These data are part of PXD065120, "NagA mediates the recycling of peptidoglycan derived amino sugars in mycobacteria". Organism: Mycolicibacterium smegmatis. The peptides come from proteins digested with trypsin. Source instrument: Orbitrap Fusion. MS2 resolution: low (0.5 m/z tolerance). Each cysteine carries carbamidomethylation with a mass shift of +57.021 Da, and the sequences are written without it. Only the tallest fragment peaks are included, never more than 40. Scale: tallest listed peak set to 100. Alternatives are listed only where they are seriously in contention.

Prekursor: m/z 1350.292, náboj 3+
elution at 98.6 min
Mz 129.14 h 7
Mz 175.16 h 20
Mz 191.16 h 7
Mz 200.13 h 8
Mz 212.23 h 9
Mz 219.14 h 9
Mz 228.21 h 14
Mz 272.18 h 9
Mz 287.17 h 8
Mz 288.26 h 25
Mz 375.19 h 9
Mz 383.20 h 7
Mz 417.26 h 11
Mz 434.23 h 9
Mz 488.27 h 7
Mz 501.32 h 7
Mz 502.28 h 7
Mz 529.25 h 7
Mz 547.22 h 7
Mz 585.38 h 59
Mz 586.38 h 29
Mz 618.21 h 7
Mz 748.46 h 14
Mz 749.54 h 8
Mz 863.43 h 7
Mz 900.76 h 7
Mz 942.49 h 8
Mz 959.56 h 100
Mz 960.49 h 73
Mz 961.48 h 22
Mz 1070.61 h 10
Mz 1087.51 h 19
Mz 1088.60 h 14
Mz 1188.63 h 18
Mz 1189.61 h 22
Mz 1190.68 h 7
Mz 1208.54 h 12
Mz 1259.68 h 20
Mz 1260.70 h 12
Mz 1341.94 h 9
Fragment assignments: 175.16 = y1, 191.16 = a2, 219.14 = b2, 288.26 = y2, 417.26 = y3, 488.27 = y4, 585.38 = y5, 586.38 = y5 isotope, 748.46 = y6, 749.54 = y6 isotope, 942.49 = y8-NH3, 959.56 = y8, 960.49 = y8 isotope, 1070.61 = y9-NH3, 1087.51 = y9, 1088.60 = y9 isotope, 1188.63 = y10, 1189.61 = y22(2+), 1259.68 = y11, 1260.70 = y11 isotope
Rank 1: FAGDSGDGM[+15.9949]QLTGDRFTSEAALFGNDLATQPNYPAEIR 0.90
Molecular formula: C174H262N48O62S | Calculated mass: 4047.8545 Da | Share of listed intensity explained: 73% | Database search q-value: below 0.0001 | Protein: Pyruvate synthase (MSMEG_4646, A0R171) | Location: 23-60 | Organism: Mycolicibacterium smegmatis | Observed mass: 4047.854 Da | Order not shown by the fragments: F1-A2, G3-F16, T17-L27, P31-N32